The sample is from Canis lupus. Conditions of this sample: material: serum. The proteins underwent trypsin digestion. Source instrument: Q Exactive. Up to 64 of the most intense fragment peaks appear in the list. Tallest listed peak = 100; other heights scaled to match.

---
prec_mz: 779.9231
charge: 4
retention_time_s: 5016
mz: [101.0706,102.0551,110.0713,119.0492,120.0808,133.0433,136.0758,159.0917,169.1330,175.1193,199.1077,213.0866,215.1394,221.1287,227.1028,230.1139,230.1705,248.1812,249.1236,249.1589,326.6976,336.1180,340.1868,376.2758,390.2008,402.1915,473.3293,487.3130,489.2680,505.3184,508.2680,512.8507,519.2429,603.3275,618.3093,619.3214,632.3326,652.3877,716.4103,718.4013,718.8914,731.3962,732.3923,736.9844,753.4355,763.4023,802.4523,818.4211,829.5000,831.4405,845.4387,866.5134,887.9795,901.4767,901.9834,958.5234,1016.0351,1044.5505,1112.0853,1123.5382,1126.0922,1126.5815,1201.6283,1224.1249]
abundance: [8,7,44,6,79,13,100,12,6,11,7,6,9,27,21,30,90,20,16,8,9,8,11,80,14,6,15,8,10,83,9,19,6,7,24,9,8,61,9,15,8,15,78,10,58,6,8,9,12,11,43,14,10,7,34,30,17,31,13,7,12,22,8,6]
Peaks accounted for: 101.0706 (imm. Q); 102.0551 (imm. E); 120.0808 (imm. F); 133.0433 (imm. C(cam)); 136.0758 (imm. Y); 199.1077 (internal-PE-28); 215.1394 (internal-LT); 221.1287 (internal-TF-28); 227.1028 (internal-PE); 230.1705 (whole tag); 249.1236 (internal-TF); 326.6976 (y3^2+); 336.1180 (internal-N[Deamidated]GY); 340.1868 (internal-PEI); 376.2758 (y1); 390.2008 (b1); 487.3130 (y2-18); 489.2680 (b2); 505.3184 (y2); 618.3093 (b3); 652.3877 (y3); 731.3962 (b4); 732.3923 (b8^2+); 753.4355 (y4); 818.4211 (b5); 845.4387 (b10^2+); 866.5134 (y5); 901.9834 (b11^2+); 958.5234 (b12^2+); 1016.0351 (b13^2+); 1044.5505 (b14^2+); 1201.6283 (y8)
Matches:
#1 [TMT6plex]-C[Carbamidomethyl]VEISC[Carbamidomethyl]QK[TMT6plex]PEIIN[Deamidated]GYLTFEK[TMT6plex] [98%]
Chemical formula: C131[13C]12H229N28[15N]3O41S2
Calculated mass: 3115.6542 Da
Error: +2.9 ppm
Neutral mass: 3115.663 Da
Order not shown by the fragments: C6-K8, P9-E10